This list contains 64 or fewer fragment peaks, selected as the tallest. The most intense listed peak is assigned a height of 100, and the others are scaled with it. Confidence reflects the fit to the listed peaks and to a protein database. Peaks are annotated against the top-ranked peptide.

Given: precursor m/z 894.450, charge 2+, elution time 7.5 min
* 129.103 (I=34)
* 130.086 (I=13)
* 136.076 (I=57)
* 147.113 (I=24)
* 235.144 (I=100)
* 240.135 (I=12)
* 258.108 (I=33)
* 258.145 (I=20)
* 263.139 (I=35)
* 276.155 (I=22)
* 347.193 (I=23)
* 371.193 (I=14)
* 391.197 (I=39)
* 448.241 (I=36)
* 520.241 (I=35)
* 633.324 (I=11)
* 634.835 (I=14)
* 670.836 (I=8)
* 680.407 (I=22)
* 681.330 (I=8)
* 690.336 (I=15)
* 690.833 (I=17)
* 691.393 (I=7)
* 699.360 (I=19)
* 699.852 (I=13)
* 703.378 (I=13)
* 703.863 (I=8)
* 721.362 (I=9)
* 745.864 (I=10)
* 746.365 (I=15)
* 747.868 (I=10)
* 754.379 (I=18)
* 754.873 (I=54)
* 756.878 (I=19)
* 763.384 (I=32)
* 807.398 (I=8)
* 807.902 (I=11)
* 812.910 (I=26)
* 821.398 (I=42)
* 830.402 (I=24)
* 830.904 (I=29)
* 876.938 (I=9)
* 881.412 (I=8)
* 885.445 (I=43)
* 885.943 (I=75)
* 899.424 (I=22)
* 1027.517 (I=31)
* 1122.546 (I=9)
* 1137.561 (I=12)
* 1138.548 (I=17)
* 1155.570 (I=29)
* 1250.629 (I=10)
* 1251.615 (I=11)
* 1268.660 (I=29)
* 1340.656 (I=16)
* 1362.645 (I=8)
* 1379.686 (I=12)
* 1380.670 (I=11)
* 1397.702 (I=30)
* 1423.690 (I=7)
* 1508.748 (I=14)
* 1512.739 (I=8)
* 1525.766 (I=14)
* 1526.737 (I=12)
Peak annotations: {"147.11": "y1", "276.16": "y2", "347.19": "y3", "448.24": "y4", "899.42": "y7", "1027.52": "y8", "1155.57": "y9", "1268.66": "y10", "634.84": "y10^2+", "1397.70": "y11", "699.36": "y11^2+", "1525.77": "y12", "763.38": "y12^2+", "812.91": "y13^2+", "263.14": "b2", "391.20": "b3", "520.24": "b4", "633.32": "b5", "1340.66": "b10", "670.84": "b10^2+", "721.36": "b11^2+", "1512.74": "b12", "756.88": "b12^2+", "821.40": "b13^2+", "129.10": "y1-H2O", "130.09": "y1-NH3", "258.15": "y2-H2O", "881.41": "y7-H2O", "1137.56": "y9-H2O", "1138.55": "y9-NH3", "1379.69": "y11-H2O", "1380.67": "y11-NH3", "690.83": "y11-NH3^2+", "1508.75": "y12-NH3", "754.38": "y12-H2O^2+", "754.87": "y12-NH3^2+", "1423.69": "b11-H2O", "747.87": "b12-H2O^2+", "235.14": "a2", "885.45": "prec-H2O^2+", "885.94": "prec-NH3^2+", "258.11": "QE internal", "371.19": "QEL internal", "136.08": "Y immonium"}
What it could be:
  YVQELQKH[Carbamidomethyl]QETAEK (0.65)
  YVQELQKHQE[Carbamidomethyl]TAEK (0.05)
  something unlisted (0.30)
Positional isomers that this scan does not fully resolve.
Neutral mass: 1786.885 Da

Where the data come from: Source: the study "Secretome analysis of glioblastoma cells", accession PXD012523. The sample derives from Homo sapiens. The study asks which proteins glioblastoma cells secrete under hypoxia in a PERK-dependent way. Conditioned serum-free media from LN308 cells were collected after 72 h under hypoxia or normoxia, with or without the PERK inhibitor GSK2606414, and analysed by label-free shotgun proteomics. Cleaved with trypsin. Note that the data were acquired on Q Exactive with HCD fragmentation.